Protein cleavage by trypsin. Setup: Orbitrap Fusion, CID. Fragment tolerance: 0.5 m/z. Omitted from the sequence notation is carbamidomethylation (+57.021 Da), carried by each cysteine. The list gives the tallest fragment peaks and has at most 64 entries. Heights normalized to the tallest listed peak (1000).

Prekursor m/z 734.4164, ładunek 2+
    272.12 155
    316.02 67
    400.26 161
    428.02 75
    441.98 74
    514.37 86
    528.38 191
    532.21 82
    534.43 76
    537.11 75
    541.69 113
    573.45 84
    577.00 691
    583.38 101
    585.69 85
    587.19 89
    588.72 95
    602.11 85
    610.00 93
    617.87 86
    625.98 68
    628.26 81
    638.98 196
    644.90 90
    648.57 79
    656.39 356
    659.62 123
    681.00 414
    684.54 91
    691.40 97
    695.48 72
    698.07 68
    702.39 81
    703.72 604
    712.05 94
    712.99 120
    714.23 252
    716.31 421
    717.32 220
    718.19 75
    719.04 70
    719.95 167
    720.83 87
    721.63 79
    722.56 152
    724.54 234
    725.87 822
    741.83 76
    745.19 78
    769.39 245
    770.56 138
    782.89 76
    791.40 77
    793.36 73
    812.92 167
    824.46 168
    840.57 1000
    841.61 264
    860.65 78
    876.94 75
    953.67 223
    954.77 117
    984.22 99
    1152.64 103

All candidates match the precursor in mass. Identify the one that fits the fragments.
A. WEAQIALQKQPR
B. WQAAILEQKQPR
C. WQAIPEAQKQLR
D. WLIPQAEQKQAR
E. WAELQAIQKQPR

The answer is A, WEAQIALQKQPR.

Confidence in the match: very strong
Assigned peaks:
272.12  y2
400.26  y3
528.38  y4
656.39  y5
769.39  y6
840.57  y7
953.67  y8
1152.64  y10
577.00  y10^2+
316.02  b2
628.26  b5
725.87  prec-H2O^2+
770.56  y6 isotope
841.61  y7 isotope
954.77  y8 isotope